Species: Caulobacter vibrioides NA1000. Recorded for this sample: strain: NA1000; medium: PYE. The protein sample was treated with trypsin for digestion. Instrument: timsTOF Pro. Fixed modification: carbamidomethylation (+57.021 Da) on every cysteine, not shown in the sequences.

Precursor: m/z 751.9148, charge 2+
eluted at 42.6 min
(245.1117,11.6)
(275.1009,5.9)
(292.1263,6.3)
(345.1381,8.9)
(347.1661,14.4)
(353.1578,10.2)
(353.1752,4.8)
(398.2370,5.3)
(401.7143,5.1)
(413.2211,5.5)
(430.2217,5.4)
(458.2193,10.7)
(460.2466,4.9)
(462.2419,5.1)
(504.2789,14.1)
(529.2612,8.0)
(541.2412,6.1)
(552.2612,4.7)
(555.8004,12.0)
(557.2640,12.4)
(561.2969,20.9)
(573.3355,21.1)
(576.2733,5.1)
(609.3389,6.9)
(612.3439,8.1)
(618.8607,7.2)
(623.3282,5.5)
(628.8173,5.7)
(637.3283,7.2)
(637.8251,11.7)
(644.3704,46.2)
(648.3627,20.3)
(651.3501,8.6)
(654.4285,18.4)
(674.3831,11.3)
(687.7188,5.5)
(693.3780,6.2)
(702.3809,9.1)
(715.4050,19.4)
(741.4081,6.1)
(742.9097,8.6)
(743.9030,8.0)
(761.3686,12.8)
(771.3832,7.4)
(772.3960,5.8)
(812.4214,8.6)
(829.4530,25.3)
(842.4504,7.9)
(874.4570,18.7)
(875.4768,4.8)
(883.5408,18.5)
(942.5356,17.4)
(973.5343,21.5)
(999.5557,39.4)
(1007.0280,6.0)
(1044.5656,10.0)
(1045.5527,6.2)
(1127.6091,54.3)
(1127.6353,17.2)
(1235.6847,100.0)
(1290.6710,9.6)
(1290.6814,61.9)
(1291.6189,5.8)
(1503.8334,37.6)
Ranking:
#1 VIYQGLNAALLDGR (0.99)
Chemical formula: C67H111N19O20; Monoisotopic mass: 1501.8253 Da; Precursor mass error: -6.8 ppm; Explained intensity: 44%; Cleavages seen: 11 of 13; Source protein: Vitamin B12 receptor (CCNA_01826, A0A0H3C7I0); Organism: Caulobacter vibrioides; Residues the ladder does not order: D12-R14
Assigned peaks: 292.1263 (int. YQ), 347.1661 (y3), 460.2466 (y4), 504.2789 (b4), 555.8004 (y11-NH3^2+), 561.2969 (b5), 573.3355 (y5), 637.3283 (y12-NH3^2+), 644.3704 (y6), 674.3831 (b6), 693.3780 (y13-H2O^2+), 702.3809 (y13^2+), 715.4050 (y7), 742.9097 (precursor-H2O^2+), 812.4214 (y8-NH3), 829.4530 (y8), 942.5356 (y9), 999.5557 (y10), 1127.6091 (y11), 1290.6814 (y12)